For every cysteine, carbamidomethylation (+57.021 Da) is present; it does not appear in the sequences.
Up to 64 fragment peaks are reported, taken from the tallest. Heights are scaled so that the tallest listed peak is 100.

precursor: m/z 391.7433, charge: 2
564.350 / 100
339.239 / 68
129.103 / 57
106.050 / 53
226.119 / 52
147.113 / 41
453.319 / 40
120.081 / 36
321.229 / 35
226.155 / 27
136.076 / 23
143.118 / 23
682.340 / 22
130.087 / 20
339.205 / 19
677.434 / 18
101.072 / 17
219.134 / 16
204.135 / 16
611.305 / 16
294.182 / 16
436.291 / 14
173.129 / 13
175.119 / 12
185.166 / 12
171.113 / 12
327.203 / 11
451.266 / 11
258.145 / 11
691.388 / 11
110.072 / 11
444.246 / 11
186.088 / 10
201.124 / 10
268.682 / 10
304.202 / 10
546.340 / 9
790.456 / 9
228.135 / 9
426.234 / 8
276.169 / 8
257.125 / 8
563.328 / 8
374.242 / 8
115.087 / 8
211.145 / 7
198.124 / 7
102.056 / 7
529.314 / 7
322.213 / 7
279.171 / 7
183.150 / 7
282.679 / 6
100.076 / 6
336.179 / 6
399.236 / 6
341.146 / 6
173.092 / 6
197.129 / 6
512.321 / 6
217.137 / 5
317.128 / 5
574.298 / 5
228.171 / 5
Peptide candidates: {"KPIPQLS": "95%"}
Modified residues: none; Chemical formula: C36H63N9O10; Theoretical neutral mass: 781.4698 Da; Mass error: +2.9 ppm; Bonds covered: 5 of 6; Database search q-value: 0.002; Protein: Histidine triad nucleotide-binding protein 1-like (LOC116301312, A0A6P8IH83); Residues: 47-53; Precursor neutral mass: 781.472 Da; Peptide ends: one end was not made by the enzyme
Interpreted peaks:
564.35	b5
339.24	b3
106.05	y1
321.23	b3-H2O
226.16	b2
339.21	internal IPQ
677.43	b6
101.07	imm. Q
219.13	y2
436.29	b4
444.25	y4
201.12	y2-H2O
546.34	b5-H2O
426.23	y4-H2O
322.21	b3-NH3
282.68	b5^2+

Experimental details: Species: Actinia fragacea. Sample details: extract: SDT buffer protein extract, trypsin digest. Proteins were cut into peptides with trypsin. Acquired on Q Exactive HF with HCD.